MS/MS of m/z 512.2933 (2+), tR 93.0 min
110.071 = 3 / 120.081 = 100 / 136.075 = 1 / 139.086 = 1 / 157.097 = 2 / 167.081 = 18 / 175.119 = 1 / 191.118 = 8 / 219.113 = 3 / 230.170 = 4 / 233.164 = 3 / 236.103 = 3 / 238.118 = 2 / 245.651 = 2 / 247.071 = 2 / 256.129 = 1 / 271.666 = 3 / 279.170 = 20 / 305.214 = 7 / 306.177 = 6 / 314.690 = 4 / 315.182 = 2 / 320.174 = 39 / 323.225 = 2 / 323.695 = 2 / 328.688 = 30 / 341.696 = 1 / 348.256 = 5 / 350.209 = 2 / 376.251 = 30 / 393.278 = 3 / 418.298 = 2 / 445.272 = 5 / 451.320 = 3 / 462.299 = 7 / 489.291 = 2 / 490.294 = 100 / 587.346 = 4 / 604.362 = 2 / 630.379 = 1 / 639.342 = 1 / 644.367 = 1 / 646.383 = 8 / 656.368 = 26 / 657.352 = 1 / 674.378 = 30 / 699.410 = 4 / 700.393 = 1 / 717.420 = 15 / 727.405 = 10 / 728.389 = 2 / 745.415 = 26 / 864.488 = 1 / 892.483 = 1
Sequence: (+304.21)-ANPSAFL
P(correct): 99%
Other contenders: none in contention
Precursor error: -0.1 ppm | Explained intensity: 73% | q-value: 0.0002 | Neutral mass: 1022.572 Da | Residues the ladder does not order: none
Identified fragments: 279.170 is y2, 350.209 is y3, 376.251 is b1, 490.294 is b2, 587.346 is b3, 674.378 is b4, 745.415 is b5, 892.483 is b6, 656.368 is b4-H2O, 657.352 is b4-NH3, 727.405 is b5-H2O, 728.389 is b5-NH3, 348.256 is a1, 462.299 is a2, 646.383 is a4, 717.420 is a5, 864.488 is a6, 191.118 is int(AF-CO), 219.113 is int(AF), 238.118 is int(PSA-H2O), 256.129 is int(PSA), 120.081 is imm F, 305.214 is intact tag

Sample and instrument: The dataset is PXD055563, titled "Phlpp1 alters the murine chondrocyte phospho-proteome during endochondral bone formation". Sample species: Mus musculus. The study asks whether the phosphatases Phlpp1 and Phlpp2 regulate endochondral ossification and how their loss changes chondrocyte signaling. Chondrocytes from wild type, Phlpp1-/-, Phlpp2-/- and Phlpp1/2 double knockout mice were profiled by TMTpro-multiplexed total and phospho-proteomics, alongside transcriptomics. The sample: material: chondrocytes; extract: total protein (unenriched); fraction: 05. The digestion used trypsin. Spectrometer: Orbitrap Fusion Lumos.